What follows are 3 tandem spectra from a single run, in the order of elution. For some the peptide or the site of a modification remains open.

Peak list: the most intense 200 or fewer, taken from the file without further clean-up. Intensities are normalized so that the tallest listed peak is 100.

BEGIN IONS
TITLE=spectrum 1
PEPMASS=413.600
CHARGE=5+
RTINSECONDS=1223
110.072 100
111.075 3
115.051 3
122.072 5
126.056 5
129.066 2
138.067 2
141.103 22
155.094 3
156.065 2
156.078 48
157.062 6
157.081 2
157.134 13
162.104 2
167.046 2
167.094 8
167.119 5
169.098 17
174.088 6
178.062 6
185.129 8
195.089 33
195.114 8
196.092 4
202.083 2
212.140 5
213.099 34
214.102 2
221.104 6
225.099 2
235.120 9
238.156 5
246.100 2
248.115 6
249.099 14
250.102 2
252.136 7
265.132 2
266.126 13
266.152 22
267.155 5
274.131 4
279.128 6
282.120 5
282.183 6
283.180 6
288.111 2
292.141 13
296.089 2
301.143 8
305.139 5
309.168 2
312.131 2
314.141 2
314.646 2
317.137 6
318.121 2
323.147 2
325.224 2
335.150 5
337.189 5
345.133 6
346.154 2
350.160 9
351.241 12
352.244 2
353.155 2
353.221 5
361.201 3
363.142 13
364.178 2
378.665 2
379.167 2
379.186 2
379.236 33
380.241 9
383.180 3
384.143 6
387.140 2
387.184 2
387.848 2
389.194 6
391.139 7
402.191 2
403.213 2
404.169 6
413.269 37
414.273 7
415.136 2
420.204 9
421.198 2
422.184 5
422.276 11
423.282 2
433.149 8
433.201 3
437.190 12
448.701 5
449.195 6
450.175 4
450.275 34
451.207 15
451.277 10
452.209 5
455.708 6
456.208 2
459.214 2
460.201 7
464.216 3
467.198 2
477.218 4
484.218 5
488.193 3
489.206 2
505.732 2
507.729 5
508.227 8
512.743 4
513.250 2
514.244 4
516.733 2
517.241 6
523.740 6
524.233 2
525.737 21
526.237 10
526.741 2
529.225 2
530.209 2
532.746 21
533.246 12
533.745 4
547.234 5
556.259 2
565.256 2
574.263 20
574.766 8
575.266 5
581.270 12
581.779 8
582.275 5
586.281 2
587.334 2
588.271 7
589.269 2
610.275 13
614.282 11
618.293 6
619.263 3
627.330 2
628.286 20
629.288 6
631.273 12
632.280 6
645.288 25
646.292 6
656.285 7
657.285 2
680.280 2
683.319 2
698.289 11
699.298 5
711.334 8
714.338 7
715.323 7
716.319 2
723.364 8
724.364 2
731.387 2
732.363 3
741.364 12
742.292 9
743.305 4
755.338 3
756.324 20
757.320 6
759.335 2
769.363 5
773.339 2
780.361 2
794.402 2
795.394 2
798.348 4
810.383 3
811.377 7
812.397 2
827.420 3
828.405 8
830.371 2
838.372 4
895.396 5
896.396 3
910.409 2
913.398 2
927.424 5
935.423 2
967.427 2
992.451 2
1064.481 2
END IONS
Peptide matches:
* NSQHPPALAPPGHQGHSHGH picked at isotope +1, fairly confident
Protein: Zinc transporter ZIP5 (SLC39A5, Q6ZMH5)
Explained peaks:
  110.072 imm H
  111.075 imm H M+1
  138.067 y1-H2O
  156.078 y1
  157.081 y1 M+1
  174.088 a2
  195.089 y2-H2O
  196.092 y2-H2O M+1
  202.083 b2
  213.099 y2
  214.102 y2 M+1
  225.099 b4-H2O++
  252.136 internal PPG
  266.152 internal PPA
  267.155 internal PPA M+1
  282.120 internal GHS
  282.183 internal PAL
  292.141 internal PGH
  312.131 b3-H2O
  323.147 internal GHQ
  350.160 y3
  353.221 internal PALA
  379.236 internal PPAL
  380.241 internal PPAL M+1
  383.180 y11+++
  389.194 internal PPGH
  403.213 internal HPPA
  420.204 internal PGHQ
  437.190 y4
  448.701 y8++
  449.195 b4-H2O
  450.175 b4-NH3
  450.275 internal PPALA
  451.277 internal PPALA M+1
  467.198 b4
  516.733 y10-H2O++
  525.737 y10++
  526.237 y10++ M+1
  526.741 y10++ M+2
  547.234 b5-NH3
  565.256 y11-H2O++
  574.263 y11++
  574.766 y11++ M+1
  575.266 y11++ M+2
  614.282 internal PGHQGH
  631.273 y6
  632.280 y6 M+1
  714.338 b7-H2O
  715.323 b7-NH3
  741.364 y15-H2O++
  759.335 y7
  827.420 b8-H2O
  828.405 b8-NH3

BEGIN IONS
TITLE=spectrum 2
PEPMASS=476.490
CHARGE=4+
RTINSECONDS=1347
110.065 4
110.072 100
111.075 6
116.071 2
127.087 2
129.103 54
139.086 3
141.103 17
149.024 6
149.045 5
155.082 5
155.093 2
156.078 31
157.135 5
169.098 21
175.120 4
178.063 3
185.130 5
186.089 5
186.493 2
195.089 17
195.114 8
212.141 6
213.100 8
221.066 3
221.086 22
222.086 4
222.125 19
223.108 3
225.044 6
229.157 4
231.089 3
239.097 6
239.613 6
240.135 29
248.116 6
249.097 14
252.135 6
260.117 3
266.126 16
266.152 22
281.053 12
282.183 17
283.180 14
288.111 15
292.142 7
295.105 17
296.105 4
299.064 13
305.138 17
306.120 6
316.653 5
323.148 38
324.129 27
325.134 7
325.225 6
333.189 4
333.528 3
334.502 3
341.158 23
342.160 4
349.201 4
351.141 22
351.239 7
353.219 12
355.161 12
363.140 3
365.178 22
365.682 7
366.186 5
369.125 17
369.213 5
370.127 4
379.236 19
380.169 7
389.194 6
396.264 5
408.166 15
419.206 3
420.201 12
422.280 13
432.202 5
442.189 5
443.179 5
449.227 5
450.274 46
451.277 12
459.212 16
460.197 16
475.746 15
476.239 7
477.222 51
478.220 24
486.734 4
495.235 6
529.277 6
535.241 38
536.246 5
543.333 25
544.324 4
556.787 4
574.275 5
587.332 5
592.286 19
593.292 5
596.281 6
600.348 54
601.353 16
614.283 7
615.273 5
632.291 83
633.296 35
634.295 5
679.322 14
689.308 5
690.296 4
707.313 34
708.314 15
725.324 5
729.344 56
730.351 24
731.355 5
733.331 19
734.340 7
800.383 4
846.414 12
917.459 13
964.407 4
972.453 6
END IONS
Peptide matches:
* EKN[Deamidated]SQHPPALAPPGHQGH, leaning
* EKNSQ[Deamidated]HPPALAPPGHQGH, doubtful
Protein: Zinc transporter ZIP5 (SLC39A5, Q6ZMH5)
Explained peaks for the leading candidate:
  110.072 imm H
  111.075 imm H M+1
  156.078 y1
  195.089 y2-H2O
  213.100 y2
  239.613 y4++
  240.135 b2-H2O
  252.135 internal PPG
  266.152 internal PPA
  282.183 internal PAL
  292.142 internal PGH
  316.653 y6++
  323.148 y3-H2O
  324.129 y3-NH3
  325.134 y3-NH3 M+1
  341.158 y3
  342.160 y3 M+1
  353.219 internal PALA
  355.161 b3-H2O
  365.178 y7++
  365.682 y7++ M+1
  366.186 y7++ M+2
  379.236 internal PPAL
  380.169 internal GHQG
  389.194 internal PPGH
  420.201 internal PGHQ
  442.189 b4-H2O
  443.179 b4-NH3
  450.274 internal PPALA
  451.277 internal PPALA M+1
  460.197 b4
  477.222 internal PGHQG
  486.734 b9-H2O++
  535.241 y5
  536.246 y5 M+1
  574.275 internal PPGHQG
  615.273 y6-NH3
  632.291 y6
  633.296 y6 M+1
  634.295 y6 M+2
  707.313 b6-H2O
  708.314 b6-H2O M+1
  725.324 b6
  729.344 y7
  730.351 y7 M+1
  731.355 y7 M+2
  800.383 y8
  972.453 b9-H2O

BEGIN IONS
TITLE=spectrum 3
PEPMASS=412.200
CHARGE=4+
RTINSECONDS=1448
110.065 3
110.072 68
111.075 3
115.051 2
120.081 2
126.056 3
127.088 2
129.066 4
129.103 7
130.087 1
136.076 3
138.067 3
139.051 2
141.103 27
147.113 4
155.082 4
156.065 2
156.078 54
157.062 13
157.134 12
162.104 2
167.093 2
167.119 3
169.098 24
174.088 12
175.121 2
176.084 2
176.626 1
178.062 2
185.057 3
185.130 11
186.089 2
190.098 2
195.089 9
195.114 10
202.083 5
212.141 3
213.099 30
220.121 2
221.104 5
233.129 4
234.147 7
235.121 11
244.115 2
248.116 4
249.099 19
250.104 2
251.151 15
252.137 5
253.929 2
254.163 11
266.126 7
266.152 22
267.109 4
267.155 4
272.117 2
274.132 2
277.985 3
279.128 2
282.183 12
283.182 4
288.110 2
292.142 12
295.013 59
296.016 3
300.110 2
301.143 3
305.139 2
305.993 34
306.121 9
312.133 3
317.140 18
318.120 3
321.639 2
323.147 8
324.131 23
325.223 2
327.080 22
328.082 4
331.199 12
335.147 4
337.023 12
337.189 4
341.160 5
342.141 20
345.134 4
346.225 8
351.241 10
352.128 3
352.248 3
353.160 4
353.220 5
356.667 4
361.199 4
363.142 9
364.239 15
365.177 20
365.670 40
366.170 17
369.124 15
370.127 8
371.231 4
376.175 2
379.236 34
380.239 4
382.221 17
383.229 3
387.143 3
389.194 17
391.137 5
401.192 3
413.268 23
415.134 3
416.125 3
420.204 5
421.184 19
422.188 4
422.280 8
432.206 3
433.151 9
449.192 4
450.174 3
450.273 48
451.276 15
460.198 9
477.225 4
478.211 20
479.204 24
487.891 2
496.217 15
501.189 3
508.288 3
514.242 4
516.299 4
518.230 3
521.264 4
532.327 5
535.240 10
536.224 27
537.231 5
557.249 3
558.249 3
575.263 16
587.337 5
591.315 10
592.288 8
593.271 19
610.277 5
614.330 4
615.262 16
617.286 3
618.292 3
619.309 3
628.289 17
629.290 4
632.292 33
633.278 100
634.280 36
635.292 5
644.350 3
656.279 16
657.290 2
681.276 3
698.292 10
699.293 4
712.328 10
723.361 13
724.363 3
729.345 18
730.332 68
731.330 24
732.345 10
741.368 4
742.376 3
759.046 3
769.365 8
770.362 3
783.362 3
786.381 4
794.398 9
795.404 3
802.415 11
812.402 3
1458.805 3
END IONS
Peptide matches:
* NSQHPPALAPPGHQ[Deamidated]GH, fairly confident
Protein: Zinc transporter ZIP5 (SLC39A5, Q6ZMH5)
Explained peaks:
  110.072 imm H
  111.075 imm H M+1
  138.067 y1-H2O
  156.078 y1
  174.088 a2
  185.057 b2-NH3
  195.089 y2-H2O
  202.083 b2
  213.099 y2
  244.115 y7+++
  252.137 internal PPG
  266.152 internal PPA
  267.155 internal PPA M+1
  282.183 internal PAL
  292.142 internal PGH
  312.133 b3-H2O
  317.140 y6++
  324.131 y3-H2O
  335.147 internal SQH-H2O
  342.141 y3
  353.160 internal SQH
  353.220 internal PALA
  365.670 y7++
  366.170 y7++ M+1
  379.236 internal PPAL
  380.239 internal PPAL M+1
  389.194 internal PPGH
  401.192 y8++
  421.184 internal PGHQ[Deamidated]
  422.188 internal PGHQ[Deamidated] M+1
  449.192 b4-H2O
  450.174 b4-NH3
  450.273 internal PPALA
  451.276 internal PPALA M+1
  479.204 y4
  536.224 y5
  537.231 y5 M+1
  575.263 internal PPGHQ[Deamidated]G
  633.278 y6
  634.280 y6 M+1
  730.332 y7
  731.330 y7 M+1
  732.345 b7

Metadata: The material is from Homo sapiens. Frag. method: HCD.